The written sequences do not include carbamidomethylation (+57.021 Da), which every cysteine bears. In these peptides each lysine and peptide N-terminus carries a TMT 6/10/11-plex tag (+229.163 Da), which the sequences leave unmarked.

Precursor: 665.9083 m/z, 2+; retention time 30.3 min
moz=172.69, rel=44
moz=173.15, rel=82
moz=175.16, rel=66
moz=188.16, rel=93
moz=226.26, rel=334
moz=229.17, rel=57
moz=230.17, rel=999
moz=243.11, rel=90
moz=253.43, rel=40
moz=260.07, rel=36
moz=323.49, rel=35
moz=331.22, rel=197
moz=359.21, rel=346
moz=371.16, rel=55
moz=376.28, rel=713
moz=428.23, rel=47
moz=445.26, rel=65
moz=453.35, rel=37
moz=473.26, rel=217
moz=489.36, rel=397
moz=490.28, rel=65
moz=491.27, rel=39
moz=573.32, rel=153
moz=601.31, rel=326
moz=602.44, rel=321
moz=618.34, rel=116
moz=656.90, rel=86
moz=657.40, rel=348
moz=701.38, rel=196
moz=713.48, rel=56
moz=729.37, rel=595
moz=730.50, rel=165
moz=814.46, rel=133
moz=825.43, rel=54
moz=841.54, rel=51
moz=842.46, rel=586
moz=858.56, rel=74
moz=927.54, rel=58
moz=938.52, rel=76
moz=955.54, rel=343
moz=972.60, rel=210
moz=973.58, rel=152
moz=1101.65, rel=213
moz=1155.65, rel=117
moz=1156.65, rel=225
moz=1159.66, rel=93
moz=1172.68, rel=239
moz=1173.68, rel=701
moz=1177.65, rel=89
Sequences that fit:
  ENQQLIK	99%
Error: -0.1 ppm | Matched intensity: 70% | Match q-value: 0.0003 | Species: Homo sapiens | Observed mass: 1329.802 Da
Marked peaks: cleaved tag at 230.17 | y(1) at 376.28 | b(4) at 729.37 | b(5) at 842.46 | y(2) at 489.36 | parent-NH3²⁺ at 657.40 | b(1) at 359.21 | b(6) at 955.54 | b(3) at 601.31 | y(3) at 602.44 | b(2) at 473.26 | y(6) at 972.60 | a(1) at 331.22 | a(4) at 701.38 | y(4) at 730.50 | a(3) at 573.32 | a(5) at 814.46 | int. NQ at 243.11 | parent-H2O²⁺ at 656.90 | b(6)-NH3 at 938.52 | y(5) at 858.56 | a(2) at 445.26 | a(6) at 927.54 | y(4)-NH3 at 713.48 | b(5)-NH3 at 825.43 | y(5)-NH3 at 841.54

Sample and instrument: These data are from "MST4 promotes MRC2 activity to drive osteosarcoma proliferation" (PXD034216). Sample: Homo sapiens. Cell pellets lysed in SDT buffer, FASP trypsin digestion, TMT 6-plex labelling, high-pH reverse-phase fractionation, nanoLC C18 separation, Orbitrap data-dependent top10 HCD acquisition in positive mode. Sample conditions: strain: SaOS-2; material: osteosarcoma cells; tmt mix: MST4 overexpression and empty vector control, three replicates each. For digestion, trypsin was used. The peptide ions were fragmented by HCD; the mass spectrometer was Orbitrap Fusion.